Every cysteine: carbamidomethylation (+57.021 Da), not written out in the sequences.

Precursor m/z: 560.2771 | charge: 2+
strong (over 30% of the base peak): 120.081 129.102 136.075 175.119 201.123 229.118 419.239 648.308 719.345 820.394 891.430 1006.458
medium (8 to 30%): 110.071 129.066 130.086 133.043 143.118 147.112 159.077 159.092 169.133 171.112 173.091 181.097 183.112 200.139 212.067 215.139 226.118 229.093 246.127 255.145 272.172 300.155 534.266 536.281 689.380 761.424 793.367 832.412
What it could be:
* LDATANDFPR | 0.99
Modifications: none
Precursor mass error: +3.6 ppm
Share of listed intensity explained: 63%
Marked peaks:
| m/z | ion |
|---|---|
| 120.081 | immonium F |
| 173.091 | internal-AT |
| 175.119 | y1 |
| 201.123 | a2 |
| 229.118 | b2 |
| 255.145 | y2-NH3 |
| 272.172 | y2 |
| 300.155 | b3 |
| 419.239 | y3 |
| 534.266 | y4 |
| 648.308 | y5 |
| 719.345 | y6 |
| 820.394 | y7 |
| 891.430 | y8 |
| 1006.458 | y9 |

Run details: Cleaved with trypsin. These are HCD spectra acquired on Orbitrap Exploris 480.